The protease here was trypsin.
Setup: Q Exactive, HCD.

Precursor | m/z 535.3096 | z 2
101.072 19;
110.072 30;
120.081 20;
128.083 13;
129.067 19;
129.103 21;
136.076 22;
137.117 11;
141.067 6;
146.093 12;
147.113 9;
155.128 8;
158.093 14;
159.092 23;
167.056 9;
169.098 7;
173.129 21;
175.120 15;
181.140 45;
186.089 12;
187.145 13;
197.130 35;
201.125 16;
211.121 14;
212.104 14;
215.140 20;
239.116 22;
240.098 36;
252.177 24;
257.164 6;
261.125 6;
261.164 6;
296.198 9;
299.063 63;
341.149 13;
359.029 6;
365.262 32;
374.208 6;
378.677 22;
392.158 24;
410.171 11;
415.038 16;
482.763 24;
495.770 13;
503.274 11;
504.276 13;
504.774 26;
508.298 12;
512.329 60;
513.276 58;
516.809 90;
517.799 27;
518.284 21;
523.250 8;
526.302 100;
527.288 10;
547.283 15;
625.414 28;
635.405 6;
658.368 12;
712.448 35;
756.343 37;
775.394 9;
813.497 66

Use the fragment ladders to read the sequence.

The 2+ precursor at m/z 535.3096 corresponds to a neutral mass of 1068.605 Da.

y series, C-terminal residue first, counted from water plus a proton (19.018):
y1 181.140: +162.122 = R(+6.02)
y2 252.177: +71.037 = A
y3 365.262: +113.085 = L/I
y4 512.329: +147.067 = F
y5 625.414: +113.085 = L/I
y6 712.448: +87.034 = S
y7 813.497: +101.049 = T
What is left from the last y ion to MH+: 256.11 = a mass that would fit Q + Q

Combined: [gap 256.11]TSLFLAR(+6.02). These steps give only the mass of each gap. L = Leu or Ile.

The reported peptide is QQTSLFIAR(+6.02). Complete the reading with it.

- QQ: calculated 256.117, observed 256.11
Peptide mass: 1068.602 Da (calculated).

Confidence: almost certain
Fragment ions: precursor-H2O++ = 526.302 | y7 = 813.497 | y4 = 512.329 | y1 = 181.140 | b2-NH3 = 240.098 | y6 = 712.448 | y3 = 365.262 | y5 = 625.414 | y2 = 252.177 | b2-H2O = 239.116 | imm(F) = 120.081 | a1 = 101.072 | b3-NH3 = 341.149